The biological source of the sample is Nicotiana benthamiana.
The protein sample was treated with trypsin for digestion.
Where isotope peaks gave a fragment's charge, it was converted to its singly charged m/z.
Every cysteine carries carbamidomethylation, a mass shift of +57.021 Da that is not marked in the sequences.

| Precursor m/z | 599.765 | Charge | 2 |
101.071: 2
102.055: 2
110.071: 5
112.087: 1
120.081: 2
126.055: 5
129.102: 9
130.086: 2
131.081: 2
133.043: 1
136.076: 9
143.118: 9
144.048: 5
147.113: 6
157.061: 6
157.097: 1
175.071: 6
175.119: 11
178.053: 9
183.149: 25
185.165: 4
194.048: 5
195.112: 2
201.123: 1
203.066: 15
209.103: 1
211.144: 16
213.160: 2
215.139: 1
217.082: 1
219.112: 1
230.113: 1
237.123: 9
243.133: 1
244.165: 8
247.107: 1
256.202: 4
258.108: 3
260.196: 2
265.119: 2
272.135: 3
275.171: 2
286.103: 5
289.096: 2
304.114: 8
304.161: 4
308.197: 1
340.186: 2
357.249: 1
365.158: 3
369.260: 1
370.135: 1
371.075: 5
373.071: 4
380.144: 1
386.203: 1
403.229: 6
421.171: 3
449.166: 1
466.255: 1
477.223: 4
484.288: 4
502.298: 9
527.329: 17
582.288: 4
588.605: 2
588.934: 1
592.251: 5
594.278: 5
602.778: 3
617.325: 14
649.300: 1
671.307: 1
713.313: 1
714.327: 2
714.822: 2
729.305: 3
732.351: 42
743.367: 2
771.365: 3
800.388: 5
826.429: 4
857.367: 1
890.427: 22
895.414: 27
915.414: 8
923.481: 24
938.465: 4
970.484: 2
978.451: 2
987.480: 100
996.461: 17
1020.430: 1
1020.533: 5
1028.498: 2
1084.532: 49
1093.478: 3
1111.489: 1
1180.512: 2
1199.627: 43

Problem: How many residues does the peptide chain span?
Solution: It contains 10 residues.

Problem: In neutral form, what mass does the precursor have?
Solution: 1197.515 Da, calculated as (m/z − 1.00728) × 2.

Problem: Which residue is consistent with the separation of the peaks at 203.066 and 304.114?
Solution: The gap comes to 101.048. The residue that fits is threonine (T), residue mass 101.048.

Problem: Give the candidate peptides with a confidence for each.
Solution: {"SDTYDDVVER": 0.99}

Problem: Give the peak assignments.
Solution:
| m/z | ion |
|---|---|
| 102.055 | Imm-E |
| 112.087 | Imm-R-NH3 |
| 136.076 | Imm-Y |
| 175.071 | a2 |
| 175.119 | y1 |
| 203.066 | b2 |
| 286.103 | b3-H2O |
| 304.114 | b3 |
| 304.161 | y2 |
| 380.144 | internal DTY |
| 386.203 | y3-NH3 |
| 403.229 | y3 |
| 449.166 | b4-H2O |
| 484.288 | y4-H2O |
| 502.298 | y4 |
| 617.325 | y5 |
| 732.351 | y6 |
| 895.414 | y7 |
| 978.451 | y8-H2O |
| 996.461 | y8 |
| 1093.478 | y9-H2O |
| 1111.489 | y9 |

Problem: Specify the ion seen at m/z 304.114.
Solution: m/z 304.114 is identified as b3, representing the first 3 residues (SDT), charge 1+.

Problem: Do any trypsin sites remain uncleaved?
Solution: No site was missed.

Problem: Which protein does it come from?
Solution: ubiquitinyl hydrolase 1 (LOC104246813, A0A1U7YGD6, Nicotiana sylvestris), residues 830 to 839 (other genes whose proteins hold it: 4).